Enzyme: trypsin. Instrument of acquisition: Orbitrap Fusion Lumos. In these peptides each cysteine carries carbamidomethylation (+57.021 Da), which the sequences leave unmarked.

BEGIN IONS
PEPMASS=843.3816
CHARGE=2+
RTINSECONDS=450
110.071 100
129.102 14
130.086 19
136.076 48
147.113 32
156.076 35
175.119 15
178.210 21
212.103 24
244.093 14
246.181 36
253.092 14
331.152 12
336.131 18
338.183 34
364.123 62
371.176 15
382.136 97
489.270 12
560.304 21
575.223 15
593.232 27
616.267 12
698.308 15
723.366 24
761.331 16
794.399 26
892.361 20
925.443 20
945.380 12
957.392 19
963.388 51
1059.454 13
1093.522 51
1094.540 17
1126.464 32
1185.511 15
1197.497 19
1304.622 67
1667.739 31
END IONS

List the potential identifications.
EDHPNPAMAYANEVK [confident, 99%]

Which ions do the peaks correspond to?
  147.113 y1
  246.181 y2
  489.270 y4
  560.304 y5
  723.366 y6
  794.399 y7
  925.443 y8
  1093.522 y10
  1304.622 y12
  382.136 b3
  593.232 b5
  892.361 b8
  963.388 b9
  1126.464 b10
  1197.497 b11
  129.102 y1-H2O
  130.086 y1-NH3
  364.123 b3-H2O
  575.223 b5-H2O
  945.380 b9-H2O
  212.103 int PN
  244.093 int NE
  253.092 int DH
  371.176 int PAMA
  110.071 imm(H)
  136.076 imm(Y)

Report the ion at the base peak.
The signal at m/z 110.071 is annotated imm(H): the immonium ion of histidine.

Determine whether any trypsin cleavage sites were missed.
It has none.

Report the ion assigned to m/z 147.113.
m/z 147.113 is y1: the last residue (K), charge 1+.